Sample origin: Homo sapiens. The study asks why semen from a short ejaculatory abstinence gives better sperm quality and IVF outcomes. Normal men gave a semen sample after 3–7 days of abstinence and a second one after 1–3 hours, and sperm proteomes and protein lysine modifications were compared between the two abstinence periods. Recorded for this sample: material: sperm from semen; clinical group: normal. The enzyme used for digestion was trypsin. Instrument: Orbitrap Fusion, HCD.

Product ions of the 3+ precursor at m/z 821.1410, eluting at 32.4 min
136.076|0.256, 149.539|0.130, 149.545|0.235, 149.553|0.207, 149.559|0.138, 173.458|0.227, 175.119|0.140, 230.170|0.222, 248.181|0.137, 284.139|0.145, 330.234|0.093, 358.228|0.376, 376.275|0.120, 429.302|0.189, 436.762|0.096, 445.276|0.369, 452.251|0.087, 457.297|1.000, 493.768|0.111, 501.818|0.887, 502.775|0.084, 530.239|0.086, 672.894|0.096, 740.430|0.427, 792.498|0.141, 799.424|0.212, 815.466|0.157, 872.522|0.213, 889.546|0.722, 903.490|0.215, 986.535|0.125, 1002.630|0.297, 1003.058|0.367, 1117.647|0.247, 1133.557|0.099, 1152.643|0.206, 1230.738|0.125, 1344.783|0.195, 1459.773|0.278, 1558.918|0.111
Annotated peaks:
175.12 → y1 +R
792.50 → y4 +PYK[TMT6plex]
889.55 → y5 +P
445.28 → y5²⁺
1002.63 → y6 +L
501.82 → y6²⁺
1117.65 → y7 +D
1230.74 → y8 +L
1344.78 → y9 +N
672.89 → y9²⁺
1558.92 → y11 +TI
1003.06 → y14²⁺ +PWY
358.23 → b2 +[TMT6plex]-GA
457.30 → b3 +V
740.43 → b5 +PW
903.49 → b6 +Y
1459.77 → b11
872.52 → y5-NH3
436.76 → y5-NH3²⁺
986.54 → b7-H2O
330.23 → a2
429.30 → a3
815.47 → p-NH3³⁺
284.14 → int. PW
136.08 → immonium Y
230.17 → tag ion
Assignment: [TMT6plex]-GAVPWYTINLDLPPYK[TMT6plex]R, probability 99%
PTMs: a TMT 6/10/11-plex tag on the N-terminus and a TMT 6/10/11-plex tag on K16 | Chemical formula: C112[13C]8H183N25[15N]2O28 | Calculated monoisotopic mass: 2460.3935 Da | Error: +3.1 ppm | Share of listed intensity explained: 78% | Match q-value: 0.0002 | Protein: Acid ceramidase (ASAH1, Q13510) | Order not shown by the fragments: G1-A2, P4-W5, T7-I8, P14-K16